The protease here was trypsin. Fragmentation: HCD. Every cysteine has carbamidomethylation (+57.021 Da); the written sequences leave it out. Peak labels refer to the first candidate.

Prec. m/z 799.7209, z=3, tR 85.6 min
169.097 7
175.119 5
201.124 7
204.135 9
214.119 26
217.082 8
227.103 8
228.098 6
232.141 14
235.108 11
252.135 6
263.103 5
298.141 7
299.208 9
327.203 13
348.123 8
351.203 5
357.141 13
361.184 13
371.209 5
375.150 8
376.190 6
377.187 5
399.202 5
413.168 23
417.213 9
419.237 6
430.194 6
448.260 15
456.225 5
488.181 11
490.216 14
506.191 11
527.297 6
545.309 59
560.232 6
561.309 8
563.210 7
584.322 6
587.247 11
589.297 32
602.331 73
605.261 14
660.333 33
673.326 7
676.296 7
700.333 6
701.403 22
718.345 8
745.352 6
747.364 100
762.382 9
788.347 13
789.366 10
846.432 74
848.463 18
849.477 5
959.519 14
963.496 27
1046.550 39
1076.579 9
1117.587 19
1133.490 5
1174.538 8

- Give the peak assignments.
  175.119: y1; 201.124: internal-SI; 217.082: internal-SE; 228.098: b3-H2O; 232.141: y2; 348.123: internal-SEM; 357.141: b4-H2O; 361.184: y3; 375.150: b4; 488.181: b5-H2O; 506.191: b5; 587.247: b6-H2O; 589.297: y5; 605.261: b6; 660.333: y6; 700.333: b7-H2O; 718.345: b7; 747.364: y7; 846.432: y8; 959.519: y9; 1046.550: y10; 1117.587: y11; 1133.490: b11

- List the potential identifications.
  SASEMVLADDNFASIVSAVEEGR (90%)
Likely also present: AAALYASNPEADFLDFVGPPFGK, charge 3, m/z 799.73; its peaks: 204.135: y2; 214.119: b3; 327.203: b4; 351.203: y3; 448.260: y4; 545.309: y5; 602.331: y6; 701.403: y7; 762.382: b8; 848.463: y8; 963.496: y9; 1076.579: y10; 1174.538: b12